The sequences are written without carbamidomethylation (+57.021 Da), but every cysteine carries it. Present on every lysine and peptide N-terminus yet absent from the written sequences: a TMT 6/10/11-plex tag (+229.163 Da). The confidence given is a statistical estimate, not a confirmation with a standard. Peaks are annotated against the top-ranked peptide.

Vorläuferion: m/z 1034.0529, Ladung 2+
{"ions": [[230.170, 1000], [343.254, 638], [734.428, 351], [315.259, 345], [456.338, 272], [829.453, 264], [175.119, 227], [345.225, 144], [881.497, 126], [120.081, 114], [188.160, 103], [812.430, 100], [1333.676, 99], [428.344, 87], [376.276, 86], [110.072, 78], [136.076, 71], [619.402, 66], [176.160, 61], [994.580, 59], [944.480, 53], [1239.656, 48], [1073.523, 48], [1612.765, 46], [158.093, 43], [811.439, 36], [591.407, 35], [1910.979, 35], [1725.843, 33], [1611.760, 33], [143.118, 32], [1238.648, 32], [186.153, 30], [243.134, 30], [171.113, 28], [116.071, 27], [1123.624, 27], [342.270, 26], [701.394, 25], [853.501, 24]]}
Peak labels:
175.119,y1
345.225,y3
701.394,y7
829.453,y8
944.480,y9
1073.523,y10
1333.676,y12
1611.760,y14
343.254,b1
456.338,b2
619.402,b3
734.428,b4
881.497,b5
994.580,b6
1123.624,b7
1238.648,b8
158.093,y1-17
811.439,y8-18
812.430,y8-17
315.259,a1
428.344,a2
591.407,a3
853.501,a5
143.118,int. GL-28
171.113,int. GL
243.134,int. IE
120.081,imm(F)
136.076,imm(Y)
230.170,intact tag
1239.656,b8+i
1612.765,y14+i
Proposed peptide: LIYDFIEDQGGLEAVR
How sure: 0.99
Theoretical neutral mass: 2066.0887 Da
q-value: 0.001
From protein: Actin nucleation-promoting factor WAS (Was, P70315)
Residues: 291-306
Protein's organism: Mus musculus
Observed mass: 2066.091 Da

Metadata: The sample was obtained from Mus musculus. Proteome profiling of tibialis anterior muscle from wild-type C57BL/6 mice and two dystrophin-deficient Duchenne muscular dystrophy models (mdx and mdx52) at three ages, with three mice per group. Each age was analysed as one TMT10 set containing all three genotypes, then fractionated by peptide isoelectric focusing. Experimental condition: strain: C57BL/6 background; material: tibialis anterior muscle; health: mixed: healthy and Duchenne muscular dystrophy models; multiplexed genotypes: wild type, mdx, mdx52 (3 mice each); fraction: IEF fraction 11. Proteins were cut into peptides with trypsin. Spectra from Q Exactive, fragmentation method HCD.